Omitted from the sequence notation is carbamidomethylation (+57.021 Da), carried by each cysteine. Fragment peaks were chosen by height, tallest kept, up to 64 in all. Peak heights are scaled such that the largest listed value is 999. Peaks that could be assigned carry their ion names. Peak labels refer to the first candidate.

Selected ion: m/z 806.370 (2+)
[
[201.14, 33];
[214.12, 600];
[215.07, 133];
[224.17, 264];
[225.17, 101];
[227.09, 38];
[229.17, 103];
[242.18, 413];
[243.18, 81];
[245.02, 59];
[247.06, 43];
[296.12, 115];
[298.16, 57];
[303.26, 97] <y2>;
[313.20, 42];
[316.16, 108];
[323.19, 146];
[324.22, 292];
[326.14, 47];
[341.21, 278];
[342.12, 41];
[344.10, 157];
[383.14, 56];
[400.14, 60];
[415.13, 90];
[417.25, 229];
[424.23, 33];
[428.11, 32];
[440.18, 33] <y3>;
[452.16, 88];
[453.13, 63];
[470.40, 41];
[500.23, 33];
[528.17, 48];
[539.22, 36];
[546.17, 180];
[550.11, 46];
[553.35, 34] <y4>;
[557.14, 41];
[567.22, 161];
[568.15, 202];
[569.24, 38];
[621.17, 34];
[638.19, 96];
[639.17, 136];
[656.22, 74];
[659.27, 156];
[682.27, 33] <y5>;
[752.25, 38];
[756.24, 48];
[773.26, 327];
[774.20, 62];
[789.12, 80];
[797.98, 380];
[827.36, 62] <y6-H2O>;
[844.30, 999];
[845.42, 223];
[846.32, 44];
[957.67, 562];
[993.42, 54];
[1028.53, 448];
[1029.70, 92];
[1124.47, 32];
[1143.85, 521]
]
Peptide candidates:
#1 EIMDMFYELHQR (probable)
Intensity explained: 3% | Precursor neutral mass: 1610.725 Da | Order not shown by the fragments: E1-Y7, Q11-R12

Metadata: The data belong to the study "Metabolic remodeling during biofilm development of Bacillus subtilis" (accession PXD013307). Sample source (organism): Bacillus subtilis subsp. subtilis NCIB 3610 = ATCC 6051 = DSM 10. Conditions of this sample: strain: NCIB 3610; material: pellicle biofilm cells; time: 28 h. The digest was prepared with trypsin. Ion dissociation was performed by HCD. MS2 resolution: low (0.5 m/z tolerance).